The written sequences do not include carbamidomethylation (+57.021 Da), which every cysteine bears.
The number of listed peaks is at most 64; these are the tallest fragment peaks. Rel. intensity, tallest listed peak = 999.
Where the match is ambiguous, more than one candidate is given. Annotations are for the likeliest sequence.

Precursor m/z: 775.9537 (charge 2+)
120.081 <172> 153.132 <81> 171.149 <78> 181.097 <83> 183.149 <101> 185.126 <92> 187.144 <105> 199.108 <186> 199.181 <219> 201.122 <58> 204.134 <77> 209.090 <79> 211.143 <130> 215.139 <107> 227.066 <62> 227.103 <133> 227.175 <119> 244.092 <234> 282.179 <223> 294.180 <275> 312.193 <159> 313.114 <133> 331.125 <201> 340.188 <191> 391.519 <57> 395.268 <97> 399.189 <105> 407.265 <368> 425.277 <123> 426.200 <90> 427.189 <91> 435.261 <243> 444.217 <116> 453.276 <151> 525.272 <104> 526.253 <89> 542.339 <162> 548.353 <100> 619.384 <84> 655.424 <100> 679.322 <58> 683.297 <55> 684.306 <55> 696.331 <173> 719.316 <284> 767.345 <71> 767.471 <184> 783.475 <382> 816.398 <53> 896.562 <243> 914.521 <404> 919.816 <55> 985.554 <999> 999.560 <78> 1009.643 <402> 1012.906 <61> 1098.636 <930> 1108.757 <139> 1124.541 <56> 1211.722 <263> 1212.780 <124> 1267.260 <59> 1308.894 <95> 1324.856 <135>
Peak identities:
* 185.126 = y1+
* 282.179 = y2+
* 395.268 = y3+
* 542.339 = y4+
* 655.424 = y5+
* 783.475 = y6+
* 914.521 = y7+
* 985.554 = y8+
* 1098.636 = y9+
* 1211.722 = y10+
* 227.103 = b2+
* 340.188 = b3+
* 453.276 = b4+
* 209.090 = b2-H2O+
* 435.261 = b4-H2O+
* 548.353 = b5-H2O+
* 619.384 = b6-H2O+
* 199.108 = a2+
* 312.193 = a3+
* 425.277 = a4+
* 183.149 = PL-CO internal
* 199.181 = LI-CO internal
* 211.143 = PL internal
* 227.175 = LI internal
* 120.081 = imm(F)
Possible peptides:
- EPLIIAMQIFLPR(+10.01) - very strong
PTMs: a heavy SILAC label on R13 | Molecular formula: C67[13C]6H121N13[15N]4O17S | Backbone bonds with an ion: 11 of 12 | Source protein: Importin-8 (IPO8, O15397) | Taxon: Homo sapiens | Precursor neutral mass: 1549.893 Da | Residues whose order the peaks leave open: E1-P2

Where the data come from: Sample organism: Homo sapiens. The study asks how the E3 ligase adaptor ASB11 controls purinosome formation through ubiquitination of the purine synthesis enzyme PAICS. Cells overexpressing ASB11 (heavy SILAC) or an empty vector (light SILAC) were treated with MG132 and mixed, and ubiquitinated peptides were enriched to map ASB11 substrates. SILAC-labelled (Arg10/Lys6 vs light) human kidney cells treated with 1 mM MG132 for 16 h; urea lysis, Lys-C/trypsin digestion, anti-K-ε-GG ubiquitin remnant enrichment, nanoLC-MS/MS on Orbitrap Elite. Conditions of this sample: material: kidney cells; treatment: proteasome inhibitor MG132; dose: 1 mM; time: 16 hours; medium: SILAC DMEM with 10% dialyzed fetal bovine serum; extract: K-ε-GG ubiquitin remnant peptide enrichment; method: SILAC (heavy Arg10/Lys6 vs light), Orbitrap Elite; silac mix: ASB11 overexpression (heavy) vs empty vector (light). The peptides result from digestion with trypsin. The data were collected using HCD fragmentation.